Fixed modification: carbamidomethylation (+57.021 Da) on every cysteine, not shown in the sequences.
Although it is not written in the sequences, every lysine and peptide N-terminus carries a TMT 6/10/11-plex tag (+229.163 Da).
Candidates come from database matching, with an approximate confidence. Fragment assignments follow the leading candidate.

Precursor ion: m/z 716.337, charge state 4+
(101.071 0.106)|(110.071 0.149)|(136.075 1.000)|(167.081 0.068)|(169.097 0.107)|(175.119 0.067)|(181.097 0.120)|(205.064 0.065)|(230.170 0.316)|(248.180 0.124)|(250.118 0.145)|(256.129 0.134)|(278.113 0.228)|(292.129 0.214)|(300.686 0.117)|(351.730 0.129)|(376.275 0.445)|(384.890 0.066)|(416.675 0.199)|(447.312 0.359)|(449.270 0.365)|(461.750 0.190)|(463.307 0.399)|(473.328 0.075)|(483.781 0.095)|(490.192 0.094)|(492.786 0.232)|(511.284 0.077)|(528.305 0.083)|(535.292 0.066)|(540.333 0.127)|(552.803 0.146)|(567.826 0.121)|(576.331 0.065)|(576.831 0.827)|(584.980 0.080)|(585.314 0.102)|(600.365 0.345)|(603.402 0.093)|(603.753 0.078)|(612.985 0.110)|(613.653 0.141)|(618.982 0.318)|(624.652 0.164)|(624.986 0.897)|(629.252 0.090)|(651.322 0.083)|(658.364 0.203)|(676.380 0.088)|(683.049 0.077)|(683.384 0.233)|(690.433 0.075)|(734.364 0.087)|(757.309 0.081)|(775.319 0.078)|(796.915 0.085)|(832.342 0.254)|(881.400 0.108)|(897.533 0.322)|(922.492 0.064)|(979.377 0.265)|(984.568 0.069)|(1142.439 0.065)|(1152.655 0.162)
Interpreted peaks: 376.275 y1 +K; 463.307 y2 +S; 600.365 y3 +H; 300.686 y3^2+; 897.533 y6 +PSL; 449.270 y6^2+; 984.568 y7 +S; 492.786 y7^2+; 528.305 y8^2+ +A; 1152.655 y9 +P; 576.831 y9^2+; 384.890 y9^3+; 658.364 y10^2+ +Y; 796.915 y12^2+ +YN; 775.319 b4; 832.342 b5 +G; 979.377 b6 +M(ox); 1142.439 b7 +Y; 483.781 y7-18^2+; 567.826 y9-18^2+; 629.252 b3-18; 757.309 b4-18; 169.097 int. PA; 205.064 int. GM(ox); 250.118 int. YN-28; 256.129 int. PAS; 278.113 int. YN; 292.129 int. YQ; 101.071 Q immonium; 110.071 H immonium; 136.075 Y immonium; 230.170 whole tag
First choice: SY(ph)SQGM(ox)YQYNYPASPSLHSK (60%); else S(ph)YSQGM(ox)YQYNYPASPSLHSK (30%); else SYS(ph)QGM(ox)YQYNYPASPSLHSK (5%)
Organism: Danio rerio
Observed mass: 2861.319 Da

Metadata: Taxon: Danio rerio. The digest was prepared with trypsin. Acquisition: HCD on Q Exactive Plus.